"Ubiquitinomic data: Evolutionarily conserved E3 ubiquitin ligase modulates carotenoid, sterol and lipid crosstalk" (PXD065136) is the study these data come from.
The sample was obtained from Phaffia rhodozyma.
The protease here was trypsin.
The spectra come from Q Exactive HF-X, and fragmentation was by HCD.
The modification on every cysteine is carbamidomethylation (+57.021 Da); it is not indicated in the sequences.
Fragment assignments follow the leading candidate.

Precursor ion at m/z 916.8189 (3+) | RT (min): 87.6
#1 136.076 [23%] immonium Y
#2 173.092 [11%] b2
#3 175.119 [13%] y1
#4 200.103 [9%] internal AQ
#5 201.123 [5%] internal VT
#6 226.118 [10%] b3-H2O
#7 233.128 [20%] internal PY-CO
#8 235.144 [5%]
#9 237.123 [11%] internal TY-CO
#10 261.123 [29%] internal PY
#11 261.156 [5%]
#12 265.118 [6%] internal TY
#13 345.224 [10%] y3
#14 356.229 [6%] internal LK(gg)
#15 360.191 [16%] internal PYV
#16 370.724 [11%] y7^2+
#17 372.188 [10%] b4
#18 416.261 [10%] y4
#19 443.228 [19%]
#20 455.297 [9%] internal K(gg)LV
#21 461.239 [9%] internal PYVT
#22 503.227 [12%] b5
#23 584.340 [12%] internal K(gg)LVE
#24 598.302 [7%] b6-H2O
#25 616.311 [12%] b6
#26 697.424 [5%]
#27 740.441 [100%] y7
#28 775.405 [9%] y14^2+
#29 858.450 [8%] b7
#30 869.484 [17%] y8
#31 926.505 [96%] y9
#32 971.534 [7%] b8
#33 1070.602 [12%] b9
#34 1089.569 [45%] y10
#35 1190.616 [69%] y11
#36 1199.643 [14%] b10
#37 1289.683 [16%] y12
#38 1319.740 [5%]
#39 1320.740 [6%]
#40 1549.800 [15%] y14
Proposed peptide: ATAQMLK(gg)LVEPYVTYGEPNLAAVR
Estimated confidence: 99%
Chemical formula: C123H198N32O37S; Cleavages seen: 17 of 23; From protein: 60s ribosomal protein l7 (A0A0F7SMR6); Organism: Phaffia rhodozyma; Precursor neutral mass: 2747.435 Da; Order taken from the database: A1-T2, A3-Q4, P11-Y12, P18-L20, A22-V23